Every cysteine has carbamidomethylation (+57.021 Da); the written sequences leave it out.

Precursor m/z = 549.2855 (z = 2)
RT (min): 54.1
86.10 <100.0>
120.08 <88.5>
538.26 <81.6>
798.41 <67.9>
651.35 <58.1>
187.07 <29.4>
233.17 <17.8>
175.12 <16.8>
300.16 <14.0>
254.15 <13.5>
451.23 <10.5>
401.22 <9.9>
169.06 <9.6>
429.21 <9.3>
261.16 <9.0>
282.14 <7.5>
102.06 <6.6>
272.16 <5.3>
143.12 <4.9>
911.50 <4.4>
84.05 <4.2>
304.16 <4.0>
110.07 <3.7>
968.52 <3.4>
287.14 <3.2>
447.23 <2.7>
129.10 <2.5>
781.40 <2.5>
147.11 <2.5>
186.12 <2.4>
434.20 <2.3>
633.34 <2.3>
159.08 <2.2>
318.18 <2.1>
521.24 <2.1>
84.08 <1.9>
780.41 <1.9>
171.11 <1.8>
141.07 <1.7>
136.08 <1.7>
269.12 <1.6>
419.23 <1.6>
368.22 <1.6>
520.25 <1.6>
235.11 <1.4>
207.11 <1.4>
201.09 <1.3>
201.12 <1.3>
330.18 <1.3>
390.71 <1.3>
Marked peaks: y1 +R at 175.12 | y2 +E at 304.16 | y3 +F at 451.23 | y4 +S at 538.26 | y5 +L at 651.35 | y6 +F at 798.41 | y7 +I at 911.50 | y8 +G at 968.52 | b2 +EG at 187.07 | b3 +I at 300.16 | b4 +F at 447.23 | y2-NH3 at 287.14 | y3-NH3 at 434.20 | y4-H2O at 520.25 | y4-NH3 at 521.24 | y5-H2O at 633.34 | y6-H2O at 780.41 | y6-H2O^2 at 390.71 | b2-H2O at 169.06 | b3-H2O at 282.14 | b4-H2O at 429.21 | a1 at 102.06 | a2 at 159.08 | a3 at 272.16 | a4 at 419.23 | int(GI-CO) at 143.12 | int(GI) at 171.11 | int(LS) at 201.12 | int(SF-CO) at 207.11 | int(IF-CO) at 233.17 | int(SF) at 235.11 | int(IF) at 261.16 | int(GIF) at 318.18 | immonium E-H2O at 84.05 | immonium L/I at 86.10 | immonium F at 120.08
Candidates:
  EGIFLSFER, probability 0.99
PTMs: none | Chemical formula: C51H76N12O15 | Precursor error: +1.0 ppm | Bonds covered: 8 of 8 | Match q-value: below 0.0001 | Protein's organism: Photorhabdus laumondii | Measured neutral mass: 1096.556 Da

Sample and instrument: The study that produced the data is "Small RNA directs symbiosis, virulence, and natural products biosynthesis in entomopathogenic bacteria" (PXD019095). The biological source of the sample is Photorhabdus laumondii. Protease for the digest: trypsin. The instrument in this experiment was Q Exactive.